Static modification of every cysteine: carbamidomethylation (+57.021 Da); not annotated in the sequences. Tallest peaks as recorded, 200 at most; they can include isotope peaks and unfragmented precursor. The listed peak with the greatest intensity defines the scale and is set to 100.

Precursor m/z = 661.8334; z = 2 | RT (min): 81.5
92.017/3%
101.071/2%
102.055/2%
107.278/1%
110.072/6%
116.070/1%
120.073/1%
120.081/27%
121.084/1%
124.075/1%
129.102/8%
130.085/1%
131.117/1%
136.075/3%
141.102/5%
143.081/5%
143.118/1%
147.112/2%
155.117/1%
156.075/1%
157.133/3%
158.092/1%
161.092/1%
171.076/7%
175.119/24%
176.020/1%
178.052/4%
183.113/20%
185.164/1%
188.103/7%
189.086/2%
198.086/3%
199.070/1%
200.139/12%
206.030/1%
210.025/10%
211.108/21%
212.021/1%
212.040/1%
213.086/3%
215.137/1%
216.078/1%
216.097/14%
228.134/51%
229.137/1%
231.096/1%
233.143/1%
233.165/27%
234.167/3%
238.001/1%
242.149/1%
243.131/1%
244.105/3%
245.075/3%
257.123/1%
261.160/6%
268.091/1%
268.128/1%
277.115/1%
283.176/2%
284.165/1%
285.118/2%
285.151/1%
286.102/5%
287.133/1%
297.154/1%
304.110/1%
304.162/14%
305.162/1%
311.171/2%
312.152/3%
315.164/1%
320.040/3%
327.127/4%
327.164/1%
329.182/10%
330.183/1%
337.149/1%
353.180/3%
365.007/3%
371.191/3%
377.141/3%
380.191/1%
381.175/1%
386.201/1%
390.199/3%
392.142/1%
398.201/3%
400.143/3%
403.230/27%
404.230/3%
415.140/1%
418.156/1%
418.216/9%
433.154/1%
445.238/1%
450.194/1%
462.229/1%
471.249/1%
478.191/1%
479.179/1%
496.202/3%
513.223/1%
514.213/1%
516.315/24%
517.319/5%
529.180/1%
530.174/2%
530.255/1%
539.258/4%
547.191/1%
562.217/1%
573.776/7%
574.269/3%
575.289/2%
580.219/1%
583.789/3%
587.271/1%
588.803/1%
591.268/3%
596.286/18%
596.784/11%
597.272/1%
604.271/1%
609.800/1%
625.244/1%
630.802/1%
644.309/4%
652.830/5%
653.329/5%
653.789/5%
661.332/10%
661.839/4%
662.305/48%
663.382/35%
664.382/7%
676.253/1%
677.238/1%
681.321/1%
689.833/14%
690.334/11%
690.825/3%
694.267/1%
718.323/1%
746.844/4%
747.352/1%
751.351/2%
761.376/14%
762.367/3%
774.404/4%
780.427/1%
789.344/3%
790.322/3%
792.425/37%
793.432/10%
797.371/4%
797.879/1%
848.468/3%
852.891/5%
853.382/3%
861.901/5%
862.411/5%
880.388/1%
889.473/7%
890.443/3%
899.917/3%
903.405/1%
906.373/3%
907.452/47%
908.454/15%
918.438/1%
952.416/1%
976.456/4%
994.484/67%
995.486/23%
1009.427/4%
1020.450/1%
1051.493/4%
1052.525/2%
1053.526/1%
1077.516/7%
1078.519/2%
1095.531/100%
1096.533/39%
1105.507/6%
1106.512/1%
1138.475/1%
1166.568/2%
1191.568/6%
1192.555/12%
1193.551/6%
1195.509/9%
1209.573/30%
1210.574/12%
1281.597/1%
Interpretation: INTSDEFIVER
How sure: very high
Formula: C57H91N15O21
Backbone bonds with an ion: 9 of 10
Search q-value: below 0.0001
Organism: Pseudomonas aeruginosa
Measured neutral mass: 1321.652 Da
Fragment assignments:
1095.531 y9
994.484 y8
228.134 b2
907.452 y7
1096.533 y9 isotope
792.425 y6
1209.573 y10
120.081 imm. F
233.165 internal-FI-CO
403.230 y3
175.119 y1
516.315 y4
995.486 y8 isotope
211.108 b2-NH3
596.286 y10-H2O(2+)
908.454 y7 isotope
304.162 y2
216.097 internal-NT
1210.574 y10 isotope
1192.555 y10-NH3
200.139 a2
596.784 y10-H2O(2+) isotope
793.432 y6 isotope
329.182 b3
188.103 internal-NT-CO
1077.516 y9-H2O
171.076 internal-TS-H2O
261.160 internal-FI
1191.568 y10-H2O
1193.551 y10-NH3 isotope
517.319 y4 isotope
653.329 parent-H2O(2+) isotope
652.830 parent-H2O(2+)
789.344 b7-H2O
245.075 internal-DE
404.230 y3 isotope
198.086 internal-NT-H2O
790.322 b7-NH3
398.201 b4-H2O
312.152 b3-NH3
234.167 internal-FI-CO isotope
1078.519 y9-H2O isotope
189.086 internal-TS
311.171 b3-H2O
102.055 imm. E
418.156 internal-NTSD
158.092 y1-NH3
229.137 b2 isotope
386.201 y3-NH3
433.154 internal-TSDE
479.179 internal-SDEF
161.092 internal-TS-CO
392.142 internal-DEF
514.213 b5-NH3
903.405 b8-NH3
305.162 y2 isotope
287.133 y2-NH3
330.183 b3 isotope
121.084 imm. F isotope

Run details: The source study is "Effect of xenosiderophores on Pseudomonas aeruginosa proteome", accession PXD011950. The sample comes from Pseudomonas aeruginosa PAO1. The sample: strain: PAO1; material: cell lysate; medium: iron-starvation medium. Digestion protease: trypsin. The mass spectrometer was Q Exactive.